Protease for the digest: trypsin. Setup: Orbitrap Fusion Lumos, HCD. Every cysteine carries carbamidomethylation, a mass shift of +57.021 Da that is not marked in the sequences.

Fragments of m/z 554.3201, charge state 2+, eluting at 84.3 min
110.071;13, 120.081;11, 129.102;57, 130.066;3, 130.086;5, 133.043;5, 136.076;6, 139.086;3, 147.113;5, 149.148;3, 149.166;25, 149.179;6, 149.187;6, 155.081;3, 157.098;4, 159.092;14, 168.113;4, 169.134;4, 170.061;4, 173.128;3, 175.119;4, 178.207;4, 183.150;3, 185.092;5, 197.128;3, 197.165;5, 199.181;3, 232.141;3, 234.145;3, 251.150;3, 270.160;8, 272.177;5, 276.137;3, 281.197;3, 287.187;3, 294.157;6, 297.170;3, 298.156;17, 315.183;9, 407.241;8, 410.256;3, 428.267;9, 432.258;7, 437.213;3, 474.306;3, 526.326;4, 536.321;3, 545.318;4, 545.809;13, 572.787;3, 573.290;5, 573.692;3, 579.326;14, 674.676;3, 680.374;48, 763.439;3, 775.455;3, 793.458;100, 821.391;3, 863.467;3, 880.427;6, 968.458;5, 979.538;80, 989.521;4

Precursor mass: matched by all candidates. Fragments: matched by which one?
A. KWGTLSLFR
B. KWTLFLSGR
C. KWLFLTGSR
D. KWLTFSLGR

D (KWLTFSLGR). Counting the matched b and y ions gives 4 for A, 7 for B, 6 for C and 9 for D.

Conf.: secure, 99%
Matched peaks: 120.081 immonium F, 159.092 immonium W, 175.119 y_1, 232.141 y_2, 287.187 a_2, 297.170 b_2-H2O, 298.156 b_2-NH3, 315.183 b_2, 410.256 b_3-H2O, 428.267 b_3, 432.258 y_4, 545.318 precursor-H2O++, 545.809 precursor-NH3++, 579.326 y_5, 680.374 y_6, 775.455 y_7-H2O, 793.458 y_7, 979.538 y_8